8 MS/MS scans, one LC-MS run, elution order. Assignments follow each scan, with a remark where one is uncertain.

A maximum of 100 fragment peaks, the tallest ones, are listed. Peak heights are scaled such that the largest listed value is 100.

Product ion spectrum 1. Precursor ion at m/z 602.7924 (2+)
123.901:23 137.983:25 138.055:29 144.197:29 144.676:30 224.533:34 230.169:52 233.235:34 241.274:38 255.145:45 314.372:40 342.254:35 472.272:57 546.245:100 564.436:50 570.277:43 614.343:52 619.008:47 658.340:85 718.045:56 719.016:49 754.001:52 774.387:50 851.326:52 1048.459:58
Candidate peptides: {"[+229.1629]-NQADNC[+57.0215]PR at M+1": "tentative"}
Fragment annotation: y4 (546.245); b2 (472.272); b4 (658.340); y2-NH3 (255.145); cleaved tag (230.169)

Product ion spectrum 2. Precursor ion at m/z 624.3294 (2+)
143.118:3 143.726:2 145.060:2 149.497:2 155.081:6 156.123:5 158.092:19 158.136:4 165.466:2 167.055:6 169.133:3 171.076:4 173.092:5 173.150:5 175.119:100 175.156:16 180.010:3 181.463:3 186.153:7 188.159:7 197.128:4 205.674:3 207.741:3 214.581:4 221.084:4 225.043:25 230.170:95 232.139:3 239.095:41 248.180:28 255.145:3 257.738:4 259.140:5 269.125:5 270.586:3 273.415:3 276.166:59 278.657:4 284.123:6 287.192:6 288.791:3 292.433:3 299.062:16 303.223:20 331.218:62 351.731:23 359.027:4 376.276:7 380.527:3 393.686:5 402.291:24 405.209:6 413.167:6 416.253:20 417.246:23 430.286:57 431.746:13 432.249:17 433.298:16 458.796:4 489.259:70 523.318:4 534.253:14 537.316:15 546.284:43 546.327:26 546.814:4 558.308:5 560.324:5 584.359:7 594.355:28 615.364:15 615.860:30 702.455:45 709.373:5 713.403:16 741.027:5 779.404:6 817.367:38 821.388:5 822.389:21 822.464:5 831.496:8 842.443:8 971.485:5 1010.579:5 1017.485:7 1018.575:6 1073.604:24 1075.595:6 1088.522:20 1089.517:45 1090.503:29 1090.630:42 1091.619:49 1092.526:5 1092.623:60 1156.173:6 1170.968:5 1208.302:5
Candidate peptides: {"[+229.1629]-TVPGEEETR at M+1": "firm"}
Modifications: a TMT 6/10/11-plex tag on the N-terminus
Monoisotopic mass: 1245.6404 Da
Protein: Interleukin-1 receptor type 2 (IL1R2, P27930)
Taxon: Homo sapiens
Fragment annotation: y1 (175.119); y2 (276.166); y3 (405.209); y4 (534.253); y7 (817.367); b1 (331.218); b2 (430.286); b4 (584.359); b5 (713.403); b6 (842.443); b7 (971.485); y1-NH3 (158.092); y2-NH3 (259.140); a1 (303.223); a2 (402.291); internal PGE (284.123); internal PGEE (413.167); cleaved tag (230.170)

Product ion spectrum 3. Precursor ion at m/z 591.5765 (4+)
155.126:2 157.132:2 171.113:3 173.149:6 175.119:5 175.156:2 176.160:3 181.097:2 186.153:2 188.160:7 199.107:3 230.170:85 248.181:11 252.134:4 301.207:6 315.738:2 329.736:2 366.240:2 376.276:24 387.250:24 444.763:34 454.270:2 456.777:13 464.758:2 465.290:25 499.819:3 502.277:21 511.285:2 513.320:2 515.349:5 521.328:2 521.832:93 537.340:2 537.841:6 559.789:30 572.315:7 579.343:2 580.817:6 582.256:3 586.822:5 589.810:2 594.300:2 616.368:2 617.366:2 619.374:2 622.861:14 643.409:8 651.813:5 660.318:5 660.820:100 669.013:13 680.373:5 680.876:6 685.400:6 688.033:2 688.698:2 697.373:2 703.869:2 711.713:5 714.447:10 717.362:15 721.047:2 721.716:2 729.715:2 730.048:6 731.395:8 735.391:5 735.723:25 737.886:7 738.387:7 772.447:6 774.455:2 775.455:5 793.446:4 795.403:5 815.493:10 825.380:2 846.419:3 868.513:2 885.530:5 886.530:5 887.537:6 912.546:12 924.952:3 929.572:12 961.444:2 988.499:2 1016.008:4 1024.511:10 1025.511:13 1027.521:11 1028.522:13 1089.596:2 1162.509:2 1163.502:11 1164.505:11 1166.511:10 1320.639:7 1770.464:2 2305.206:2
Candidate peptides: {"[+229.1629]-AK[+229.1629]DDDDSDIPTAQRK[+229.1629] at M+1": "firm"}
Modifications: a TMT 6/10/11-plex tag on the N-terminus, a TMT 6/10/11-plex tag on K2 and a TMT 6/10/11-plex tag on K15
Monoisotopic mass: 2361.2745 Da
Protein: C-Jun-amino-terminal kinase-interacting protein 4 (SPAG9, O60271)
Taxon: Homo sapiens
Fragment annotation: y1 (376.276); y4++ (366.240); y6 (929.572); y6++ (465.290); y7++ (521.832); y8++ (579.343); y9++ (622.861); y10++ (680.373); y11++ (737.886); y12++ (795.403); y14+++ (688.033); b1 (301.207); b2++ (329.736); b3++ (387.250); b4++ (444.763); b5++ (502.277); b6++ (559.789); b8 (1320.639); b8++ (660.820); b9++ (717.362); y2-NH3 (515.349); y3-NH3 (643.409); y4-NH3 (714.447); y5-NH3 (815.493); y6-NH3 (912.546); y6-NH3++ (456.777); y7-NH3++ (513.320); b7-H2O++ (594.300); b8-H2O++ (651.813); parent-H2O++++ (586.822); internal PT-CO (171.113); internal PT-H2O (181.097); internal PT (199.107); cleaved tag (230.170); y10++ iso1 (680.876); y11++ iso1 (738.387)

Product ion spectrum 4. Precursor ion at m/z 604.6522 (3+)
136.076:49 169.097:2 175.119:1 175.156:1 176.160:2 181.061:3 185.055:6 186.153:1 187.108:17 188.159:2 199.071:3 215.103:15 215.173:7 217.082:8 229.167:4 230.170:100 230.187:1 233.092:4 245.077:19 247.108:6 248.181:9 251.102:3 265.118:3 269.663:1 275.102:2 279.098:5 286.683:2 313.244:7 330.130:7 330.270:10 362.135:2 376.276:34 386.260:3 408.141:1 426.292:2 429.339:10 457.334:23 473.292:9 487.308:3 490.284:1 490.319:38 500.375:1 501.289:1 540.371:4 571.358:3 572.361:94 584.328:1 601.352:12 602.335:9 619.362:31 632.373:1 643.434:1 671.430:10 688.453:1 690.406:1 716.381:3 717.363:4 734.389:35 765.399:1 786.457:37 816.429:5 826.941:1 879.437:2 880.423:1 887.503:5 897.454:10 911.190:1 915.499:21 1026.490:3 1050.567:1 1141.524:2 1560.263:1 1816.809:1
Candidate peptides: {"K[+229.1629]VDVDEYDENK[+229.1629]": "good", "[+229.1629]-KVDVDEYDENK[+229.1629]": "speculative"}
Modifications: a TMT 6/10/11-plex tag on K1 and a TMT 6/10/11-plex tag on K11
Monoisotopic mass: 1810.9355 Da
Error: -0.4 ppm
Protein: Actin-related protein 2/3 complex subunit 5 (ARPC5, O15511)
Taxon: Homo sapiens
Fragment annotation (top candidate): y1 (376.276); y2 (490.319); y3 (619.362); y4 (734.389); y5 (897.454); y6 (1026.490); y7 (1141.524); b2 (457.334); b3 (572.361); b3++ (286.683); b4 (671.430); b5 (786.457); b6 (915.499); y2-NH3 (473.292); y3-H2O (601.352); y3-NH3 (602.335); y4-H2O (716.381); y4-NH3 (717.363); y5-H2O (879.437); y5-NH3 (880.423); a1 (330.270); a2 (429.339); a4 (643.434); a6 (887.503); internal VD-CO (187.108); internal VD (215.103); internal DE-CO (217.082); internal DE (245.077); internal YD-CO (251.102); internal YD (279.098); internal DVD (330.130); internal DEY (408.141); immonium Y (136.076); cleaved tag (230.170)

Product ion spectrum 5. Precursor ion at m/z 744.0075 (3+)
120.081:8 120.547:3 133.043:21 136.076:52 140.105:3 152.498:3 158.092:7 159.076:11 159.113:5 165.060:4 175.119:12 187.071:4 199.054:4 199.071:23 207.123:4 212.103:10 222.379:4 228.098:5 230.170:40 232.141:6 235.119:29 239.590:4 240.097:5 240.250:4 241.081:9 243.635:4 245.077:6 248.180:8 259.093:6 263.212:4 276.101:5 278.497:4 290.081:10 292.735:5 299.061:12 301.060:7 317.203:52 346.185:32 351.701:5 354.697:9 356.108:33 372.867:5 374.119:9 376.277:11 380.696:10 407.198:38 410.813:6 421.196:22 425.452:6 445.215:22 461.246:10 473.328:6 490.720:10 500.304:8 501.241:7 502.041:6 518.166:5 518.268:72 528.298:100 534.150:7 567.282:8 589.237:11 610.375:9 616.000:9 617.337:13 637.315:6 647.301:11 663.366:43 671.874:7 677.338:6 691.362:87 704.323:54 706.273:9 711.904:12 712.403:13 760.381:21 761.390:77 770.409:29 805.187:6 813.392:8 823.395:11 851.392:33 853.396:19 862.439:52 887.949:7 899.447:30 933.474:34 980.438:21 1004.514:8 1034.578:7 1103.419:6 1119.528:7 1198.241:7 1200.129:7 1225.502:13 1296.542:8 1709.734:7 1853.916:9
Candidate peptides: {"[+229.1629]-SPNYC[+57.0215]EEDAATGSVGTQGR at M+2": "firm"}
Modifications: a TMT 6/10/11-plex tag on the N-terminus and carbamidomethylation on C5
Monoisotopic mass: 2227.0014 Da
Protein: Protein Wnt-7b (WNT7B, P56706)
Taxon: Homo sapiens
Fragment annotation: y1 (175.119); y2 (232.141); y4 (461.246); y5 (518.268); y6 (617.337); y8 (761.390); y9 (862.439); y10 (933.474); y11 (1004.514); b1 (317.203); b3 (528.298); b4 (691.362); b5 (851.392); b6 (980.438); y1-NH3 (158.092); y5-NH3 (501.241); a3 (500.304); a4 (663.366); a5 (823.395); internal TG (159.076); internal DA (187.071); internal PN (212.103); internal EE-H2O (241.081); internal ED (245.077); internal EE (259.093); internal C[+57.0215]E (290.081); internal EED-H2O (356.108); internal EED (374.119); internal C[+57.0215]EED (534.150); immonium C(cam) (133.043); immonium Y (136.076); cleaved tag (230.170)

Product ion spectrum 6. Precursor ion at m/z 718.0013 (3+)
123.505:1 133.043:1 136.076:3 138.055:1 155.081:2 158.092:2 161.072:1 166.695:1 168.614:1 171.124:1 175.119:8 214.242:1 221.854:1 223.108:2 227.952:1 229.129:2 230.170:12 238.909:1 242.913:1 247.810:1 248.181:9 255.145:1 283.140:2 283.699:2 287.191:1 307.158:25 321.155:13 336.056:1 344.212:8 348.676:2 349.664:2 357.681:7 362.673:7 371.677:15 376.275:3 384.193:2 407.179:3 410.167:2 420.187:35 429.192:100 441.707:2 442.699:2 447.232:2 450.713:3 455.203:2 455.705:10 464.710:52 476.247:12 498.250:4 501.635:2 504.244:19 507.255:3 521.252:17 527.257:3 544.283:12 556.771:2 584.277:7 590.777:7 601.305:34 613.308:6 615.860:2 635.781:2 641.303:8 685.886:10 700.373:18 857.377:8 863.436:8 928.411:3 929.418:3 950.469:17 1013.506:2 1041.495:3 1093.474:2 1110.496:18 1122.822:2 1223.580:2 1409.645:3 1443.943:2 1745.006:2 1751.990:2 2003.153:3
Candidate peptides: {"[+229.1629]-GGC[+57.0215]HTDALC[+57.0215]SYVGPGQSR at M+1": "firm"}
Modifications: a TMT 6/10/11-plex tag on the N-terminus, carbamidomethylation on C3 and carbamidomethylation on C9
Monoisotopic mass: 2149.9836 Da
Protein: Stabilin-1 (STAB1, Q9NY15)
Taxon: Homo sapiens
Fragment annotation: y1 (175.119); y4 (447.232); y5 (544.283); y6 (601.305); y7 (700.373); y8 (863.436); y9 (950.469); y10 (1110.496); y11 (1223.580); y13 (1409.645); b1 (287.191); b2 (344.212); b3 (504.244); b4 (641.303); b4++ (321.155); b5++ (371.677); b6 (857.377); b6++ (429.192); b7 (928.411); b7++ (464.710); b8 (1041.495); b8++ (521.252); y1-NH3 (158.092); y5-NH3 (527.257); y6-NH3 (584.277); y10-NH3 (1093.474); b5-H2O++ (362.673); b6-H2O++ (420.187); b7-H2O++ (455.705); b10-H2O++ (635.781); a3 (476.247); a4 (613.308); a8 (1013.506); internal GP (155.081); internal PGQ (283.140); immonium C(cam) (133.043); immonium Y (136.076); cleaved tag (230.170); b7 iso1 (929.418)

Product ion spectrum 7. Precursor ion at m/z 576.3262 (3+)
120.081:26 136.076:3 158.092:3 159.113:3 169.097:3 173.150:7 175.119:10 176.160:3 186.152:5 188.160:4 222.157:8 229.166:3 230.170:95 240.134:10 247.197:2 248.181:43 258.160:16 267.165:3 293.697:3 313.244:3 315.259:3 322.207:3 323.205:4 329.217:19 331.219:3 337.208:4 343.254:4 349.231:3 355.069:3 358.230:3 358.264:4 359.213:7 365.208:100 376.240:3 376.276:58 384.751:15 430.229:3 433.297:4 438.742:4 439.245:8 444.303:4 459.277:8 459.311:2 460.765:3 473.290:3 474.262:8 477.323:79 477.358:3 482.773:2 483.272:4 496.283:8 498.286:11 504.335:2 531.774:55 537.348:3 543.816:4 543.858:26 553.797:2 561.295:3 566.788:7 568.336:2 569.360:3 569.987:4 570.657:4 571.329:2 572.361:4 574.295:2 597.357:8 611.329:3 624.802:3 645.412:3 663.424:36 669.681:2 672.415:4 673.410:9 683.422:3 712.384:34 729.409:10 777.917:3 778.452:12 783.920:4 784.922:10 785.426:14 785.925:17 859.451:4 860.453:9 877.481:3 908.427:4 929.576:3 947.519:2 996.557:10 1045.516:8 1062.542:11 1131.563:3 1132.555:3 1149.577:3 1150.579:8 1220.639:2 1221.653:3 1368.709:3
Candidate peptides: {"[+229.1629]-ERVDFADSVTK[+229.1629] at M+2": "firm"}
Modifications: a TMT 6/10/11-plex tag on the N-terminus and a TMT 6/10/11-plex tag on K11
Monoisotopic mass: 1723.9510 Da
Protein: Unconventional myosin-If (MYO1F, O00160)
Taxon: Homo sapiens
Fragment annotation: y1 (376.276); y2 (477.323); y4 (663.424); y5 (778.452); y7 (996.557); b1 (359.213); b2++ (258.160); b4 (729.409); b4++ (365.208); b5++ (438.742); b6 (947.519); b6++ (474.262); b7 (1062.542); b7++ (531.774); b8 (1149.577); y1-H2O (358.264); y2-H2O (459.311); y4-H2O (645.412); b2-NH3 (498.286); b3-NH3 (597.357); b4-NH3 (712.384); b5-NH3 (859.451); b5-NH3++ (430.229); b7-NH3 (1045.516); b8-H2O (1131.563); b8-NH3 (1132.555); a1 (331.219); parent-NH3+++ (569.987); immonium F (120.081); cleaved tag (230.170); b5++ iso1 (439.245); b5-NH3 iso1 (860.453); b8 iso1 (1150.579)

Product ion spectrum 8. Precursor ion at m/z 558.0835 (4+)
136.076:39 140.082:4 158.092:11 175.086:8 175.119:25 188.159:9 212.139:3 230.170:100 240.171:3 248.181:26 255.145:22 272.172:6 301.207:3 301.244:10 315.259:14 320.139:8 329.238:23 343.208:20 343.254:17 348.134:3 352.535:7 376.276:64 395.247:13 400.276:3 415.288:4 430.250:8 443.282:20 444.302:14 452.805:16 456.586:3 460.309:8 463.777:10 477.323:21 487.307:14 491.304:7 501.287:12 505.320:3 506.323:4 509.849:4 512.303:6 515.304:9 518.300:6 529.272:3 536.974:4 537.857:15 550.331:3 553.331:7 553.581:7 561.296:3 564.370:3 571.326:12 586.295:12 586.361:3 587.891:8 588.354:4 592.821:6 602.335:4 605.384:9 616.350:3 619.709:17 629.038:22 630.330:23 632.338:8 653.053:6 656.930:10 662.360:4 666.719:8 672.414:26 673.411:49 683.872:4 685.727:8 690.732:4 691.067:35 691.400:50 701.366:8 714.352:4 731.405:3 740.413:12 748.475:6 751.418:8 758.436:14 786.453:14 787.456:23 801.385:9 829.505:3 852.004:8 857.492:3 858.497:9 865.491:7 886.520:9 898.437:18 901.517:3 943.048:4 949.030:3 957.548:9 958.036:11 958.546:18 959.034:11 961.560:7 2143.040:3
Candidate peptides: {"[+229.1629]-IGFK[+229.1629]LGVRPSQGGEAPR at M+2": "firm"}
Modifications: a TMT 6/10/11-plex tag on the N-terminus and a TMT 6/10/11-plex tag on K4
Monoisotopic mass: 2226.3003 Da
Protein: Fibronectin (FN1, P02751)
Taxon: Homo sapiens
Fragment annotation: y1 (175.119); y2 (272.172); y3 (343.208); y5 (529.272); y6 (586.295); y7 (714.352); y8 (801.385); y9 (898.437); y13++ (662.360); b1 (343.254); b2 (400.276); b4++ (452.805); b6++ (537.857); b10+++ (505.320); b14++ (943.048); b14+++ (629.038); y1-NH3 (158.092); y2-NH3 (255.145); b8-NH3++ (656.930); b10-H2O++ (748.475); a1 (315.259); parent-NH3++++ (553.331); cleaved tag (230.170); parent-NH3++++ iso1 (553.581)

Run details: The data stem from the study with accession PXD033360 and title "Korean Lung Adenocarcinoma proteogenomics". Sample origin: Homo sapiens. The sample: material: lung tissue; clinical group: never-smoker lung adenocarcinoma without EGFR or ALK alteration; extract: tryptic peptides, high-pH reversed-phase fraction, global proteome; fraction: 6. The proteins had been digested by trypsin. Measured on Q Exactive (HCD).